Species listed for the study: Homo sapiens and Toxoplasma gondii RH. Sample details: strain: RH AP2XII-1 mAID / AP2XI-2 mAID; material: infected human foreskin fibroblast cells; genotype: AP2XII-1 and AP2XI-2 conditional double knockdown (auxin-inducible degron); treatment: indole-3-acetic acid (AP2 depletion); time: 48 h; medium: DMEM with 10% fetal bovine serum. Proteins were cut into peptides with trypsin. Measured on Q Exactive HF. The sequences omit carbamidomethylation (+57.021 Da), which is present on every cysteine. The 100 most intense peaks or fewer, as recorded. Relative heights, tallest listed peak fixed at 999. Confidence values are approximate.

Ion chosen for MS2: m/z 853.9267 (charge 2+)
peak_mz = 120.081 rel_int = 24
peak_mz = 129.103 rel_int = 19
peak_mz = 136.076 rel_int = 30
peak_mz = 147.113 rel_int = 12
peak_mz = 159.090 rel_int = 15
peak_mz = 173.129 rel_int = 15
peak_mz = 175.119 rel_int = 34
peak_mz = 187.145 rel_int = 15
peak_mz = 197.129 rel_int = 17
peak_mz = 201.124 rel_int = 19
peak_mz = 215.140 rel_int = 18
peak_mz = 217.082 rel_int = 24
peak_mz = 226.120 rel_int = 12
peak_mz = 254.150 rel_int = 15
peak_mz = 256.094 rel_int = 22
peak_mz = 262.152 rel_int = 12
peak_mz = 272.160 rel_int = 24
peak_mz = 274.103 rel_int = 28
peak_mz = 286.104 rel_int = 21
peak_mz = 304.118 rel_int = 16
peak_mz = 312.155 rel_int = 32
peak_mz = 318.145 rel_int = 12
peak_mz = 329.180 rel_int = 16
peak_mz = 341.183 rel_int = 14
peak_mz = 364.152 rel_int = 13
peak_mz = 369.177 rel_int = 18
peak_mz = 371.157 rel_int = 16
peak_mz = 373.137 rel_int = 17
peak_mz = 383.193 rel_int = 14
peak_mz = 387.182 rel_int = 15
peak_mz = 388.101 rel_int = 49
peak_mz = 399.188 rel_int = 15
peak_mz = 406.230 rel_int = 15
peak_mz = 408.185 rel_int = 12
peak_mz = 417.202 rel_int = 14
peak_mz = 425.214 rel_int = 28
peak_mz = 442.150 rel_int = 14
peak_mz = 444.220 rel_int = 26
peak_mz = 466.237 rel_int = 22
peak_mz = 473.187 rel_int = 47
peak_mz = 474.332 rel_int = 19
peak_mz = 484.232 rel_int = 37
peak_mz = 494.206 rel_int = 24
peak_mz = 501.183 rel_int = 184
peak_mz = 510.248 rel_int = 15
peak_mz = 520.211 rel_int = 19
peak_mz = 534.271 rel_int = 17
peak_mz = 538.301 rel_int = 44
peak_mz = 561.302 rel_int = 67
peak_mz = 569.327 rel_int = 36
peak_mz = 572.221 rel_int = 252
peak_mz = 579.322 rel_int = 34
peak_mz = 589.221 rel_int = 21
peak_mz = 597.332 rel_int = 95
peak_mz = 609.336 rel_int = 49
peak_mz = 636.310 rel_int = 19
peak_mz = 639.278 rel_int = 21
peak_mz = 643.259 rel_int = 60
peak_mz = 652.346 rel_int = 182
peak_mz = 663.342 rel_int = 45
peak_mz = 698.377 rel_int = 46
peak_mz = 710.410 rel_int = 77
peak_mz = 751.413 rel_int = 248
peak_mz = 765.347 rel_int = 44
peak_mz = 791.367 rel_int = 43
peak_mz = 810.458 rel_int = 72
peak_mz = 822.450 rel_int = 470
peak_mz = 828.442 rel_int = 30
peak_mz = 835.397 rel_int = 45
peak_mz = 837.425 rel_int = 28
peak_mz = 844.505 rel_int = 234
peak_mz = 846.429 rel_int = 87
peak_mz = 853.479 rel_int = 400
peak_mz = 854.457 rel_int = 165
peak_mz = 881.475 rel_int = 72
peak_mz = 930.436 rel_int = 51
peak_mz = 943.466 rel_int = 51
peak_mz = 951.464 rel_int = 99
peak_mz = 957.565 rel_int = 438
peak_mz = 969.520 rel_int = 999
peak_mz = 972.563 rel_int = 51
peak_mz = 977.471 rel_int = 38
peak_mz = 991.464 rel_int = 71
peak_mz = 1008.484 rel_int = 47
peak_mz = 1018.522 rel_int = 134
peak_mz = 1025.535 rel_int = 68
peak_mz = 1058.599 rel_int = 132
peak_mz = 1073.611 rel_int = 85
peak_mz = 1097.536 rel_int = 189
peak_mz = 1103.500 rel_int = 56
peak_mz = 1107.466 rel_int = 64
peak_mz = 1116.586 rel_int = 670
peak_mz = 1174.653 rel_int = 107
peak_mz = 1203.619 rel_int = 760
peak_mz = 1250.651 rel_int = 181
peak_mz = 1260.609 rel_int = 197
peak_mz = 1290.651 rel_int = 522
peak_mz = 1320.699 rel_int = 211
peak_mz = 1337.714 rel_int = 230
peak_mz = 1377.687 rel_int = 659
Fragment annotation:
175.119  y1 +R
262.152  y2 +S
425.214  y3 +Y
538.301  y4 +L
652.346  y5 +N
751.413  y6 +V
822.450  y7 +A
969.520  y8 +F
1116.586  y9 +F
1203.619  y10 +S
1290.651  y11 +S
1377.687  y12 +S
201.124  b2 +LS
417.202  b4 +ES
408.185  y3-NH3
312.155  b3-H2O
399.188  b4-H2O
173.129  a2
217.082  internal-SE
286.104  internal-SES-H2O
304.118  internal-SES
120.081  imm(F)
136.076  imm(Y)
Putative peptide: LSESSSFFAVNLYSR (99%)
Formula: C77H115N19O25; Backbone bonds with an ion: 13 of 14; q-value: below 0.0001